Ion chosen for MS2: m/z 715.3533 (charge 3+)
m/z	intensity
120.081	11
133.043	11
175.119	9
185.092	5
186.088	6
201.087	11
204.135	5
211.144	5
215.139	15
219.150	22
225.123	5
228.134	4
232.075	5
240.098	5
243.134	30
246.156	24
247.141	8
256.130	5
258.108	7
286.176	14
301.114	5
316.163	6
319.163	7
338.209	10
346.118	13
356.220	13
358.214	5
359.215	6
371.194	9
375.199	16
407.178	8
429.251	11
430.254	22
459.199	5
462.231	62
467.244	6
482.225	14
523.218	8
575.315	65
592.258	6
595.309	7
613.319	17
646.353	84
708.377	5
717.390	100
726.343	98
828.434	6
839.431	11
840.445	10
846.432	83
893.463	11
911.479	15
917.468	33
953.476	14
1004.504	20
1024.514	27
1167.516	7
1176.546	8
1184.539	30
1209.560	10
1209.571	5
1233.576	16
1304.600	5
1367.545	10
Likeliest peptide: ELIEQLNAGGDSAEAALSEAR, probability 99%
Molecular formula: C88H146N26O36
Theoretical neutral mass: 2143.0393 Da
Precursor mass error: -0.6 ppm
Explained intensity: 62%
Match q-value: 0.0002
Source protein: Uncharacterized protein C05D11.1-like (LOC113501061, A0A7E5WAX2)
Measured neutral mass: 2143.038 Da
Stretches of unproven order: E1-L2, E4-Q5, L6-N7, G10-D11
Peaks accounted for: {"y1": 175.119, "internal NA": 186.088, "internal AE": 201.087, "a2": 215.139, "b2-H2O": 225.123, "internal LN": 228.134, "internal EQ-H2O": 240.098, "b2": 243.134, "y2": 246.156, "internal EQ": 258.108, "internal AGGD": 301.114, "b3-H2O": 338.209, "b3": 356.220, "internal IEQ": 371.194, "y3": 375.199, "y4": 462.231, "y5": 575.315, "b5-H2O": 595.309, "b5": 613.319, "y6": 646.353, "y7": 717.390, "b7": 840.445, "y8": 846.432, "b8": 911.479, "y9": 917.468, "y10": 1004.504, "y12": 1176.546, "b12-H2O": 1209.571, "y13": 1233.576, "y14": 1304.600}

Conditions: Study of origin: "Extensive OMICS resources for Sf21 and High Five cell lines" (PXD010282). The study covers Spodoptera frugiperda and Trichoplusia ni. Sample conditions: strain: High Five; material: cells; extract: tryptic peptides, high pH reversed-phase prefractionated; method: MaxQuant Andromeda peak list, HCD FTMS. The digesting enzyme was trypsin. The software merged each recognised isotope cluster into one peak at charge 1.